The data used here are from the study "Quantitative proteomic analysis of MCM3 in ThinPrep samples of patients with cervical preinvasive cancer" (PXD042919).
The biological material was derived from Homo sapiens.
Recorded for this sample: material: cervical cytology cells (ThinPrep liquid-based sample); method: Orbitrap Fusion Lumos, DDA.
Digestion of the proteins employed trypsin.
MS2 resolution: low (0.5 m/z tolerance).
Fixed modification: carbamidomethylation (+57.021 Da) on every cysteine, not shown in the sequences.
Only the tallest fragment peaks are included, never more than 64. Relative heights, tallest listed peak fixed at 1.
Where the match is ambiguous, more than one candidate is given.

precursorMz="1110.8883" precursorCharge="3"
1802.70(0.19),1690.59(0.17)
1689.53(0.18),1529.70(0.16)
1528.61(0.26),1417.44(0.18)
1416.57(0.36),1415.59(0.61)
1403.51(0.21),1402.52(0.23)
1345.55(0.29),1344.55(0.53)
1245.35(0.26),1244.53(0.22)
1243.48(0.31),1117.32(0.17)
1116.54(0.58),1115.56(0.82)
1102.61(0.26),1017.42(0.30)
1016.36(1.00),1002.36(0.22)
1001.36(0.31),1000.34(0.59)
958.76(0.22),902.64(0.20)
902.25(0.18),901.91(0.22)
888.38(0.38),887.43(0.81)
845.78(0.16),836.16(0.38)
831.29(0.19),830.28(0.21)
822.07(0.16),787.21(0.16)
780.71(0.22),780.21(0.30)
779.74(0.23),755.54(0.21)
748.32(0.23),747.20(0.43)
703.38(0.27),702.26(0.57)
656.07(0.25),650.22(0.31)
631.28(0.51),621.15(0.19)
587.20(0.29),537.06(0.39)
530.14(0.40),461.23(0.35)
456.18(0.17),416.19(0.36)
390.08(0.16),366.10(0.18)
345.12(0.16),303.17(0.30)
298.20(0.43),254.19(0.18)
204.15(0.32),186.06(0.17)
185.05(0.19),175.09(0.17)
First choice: VREAMCPGVSGE(me)DSSLLLATQVEGQATNLQR
Confidence in the match: 0.60
Alternative assignments: VREAMCPGVSGED(me)SSLLLATQVEGQATNLQR [0.25]
Same sequence; the site is what is uncertain.
Protein: Junction plakoglobin (JUP, P14923); Protein positions: 85-115
Peak labels for the first candidate: y1 175.09 | y2 303.17 | y3 416.19 | y4 530.14 | y5 631.28 | y6 702.26 | y7 830.28 | y8 887.43 | y9 1016.36 | y10 1115.56 | y11 1243.48 | y12 1344.55 | y13 1415.59 | y14 1528.61 | b4 456.18 | b5 587.20 | b6 747.20 | b9 1000.34 | b13 1402.52 | b16 1689.53 | b16 2+ 845.78 | b17 1802.70 | b17 2+ 901.91 | b18 2+ 958.76 | b15-H2O 2+ 779.74 | y6 M+1 703.38 | b6 M+1 748.32 | y8 M+1 888.38 | b9 M+1 1001.36 | y9 M+1 1017.42 | y10 M+1 1116.54 | y11 M+1 1244.53 | y12 M+1 1345.55 | b13 M+1 1403.51 | y13 M+1 1416.57 | y14 M+1 1529.70 | b16 M+1 1690.59